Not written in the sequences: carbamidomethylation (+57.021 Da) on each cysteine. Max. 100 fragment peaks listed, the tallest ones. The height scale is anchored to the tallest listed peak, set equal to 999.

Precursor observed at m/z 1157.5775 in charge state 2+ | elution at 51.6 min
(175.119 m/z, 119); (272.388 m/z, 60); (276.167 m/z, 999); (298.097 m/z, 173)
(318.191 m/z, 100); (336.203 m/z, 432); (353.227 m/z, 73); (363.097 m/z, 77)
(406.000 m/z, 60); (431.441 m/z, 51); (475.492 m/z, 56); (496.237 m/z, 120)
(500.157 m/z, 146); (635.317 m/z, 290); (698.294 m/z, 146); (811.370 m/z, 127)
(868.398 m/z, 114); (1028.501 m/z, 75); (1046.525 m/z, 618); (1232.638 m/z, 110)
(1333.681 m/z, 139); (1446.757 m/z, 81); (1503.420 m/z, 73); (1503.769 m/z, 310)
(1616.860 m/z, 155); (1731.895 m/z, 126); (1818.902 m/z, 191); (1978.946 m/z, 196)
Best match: VVHCSDLGLTSVPSNIPFDTR, probability 0.99
Calculated mass: 2313.1423 Da
Precursor error: -0.8 ppm
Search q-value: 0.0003
From protein: Asporin (Aspn, A0A1W2Q6A1)
Assigned peaks:
276.167  y2
1046.525  y9
336.203  b3
1503.769  y14
635.317  y5
1978.946  y18
1818.902  y17
298.097  internal HC
1616.860  y15
698.294  b6
500.157  internal HCSD
1333.681  y12
811.370  b7
1731.895  y16
496.237  b4
175.119  y1
868.398  b8
1232.638  y11
318.191  b3-H2O
1446.757  y13
363.097  internal CSD
1028.501  y9-H2O

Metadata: Sample species: Rattus rattus. The sample: material: limb bone; extract: acid-insoluble guanidine hydrochloride extract. Protease for the digest: trypsin. MS instrument: Q Exactive HF.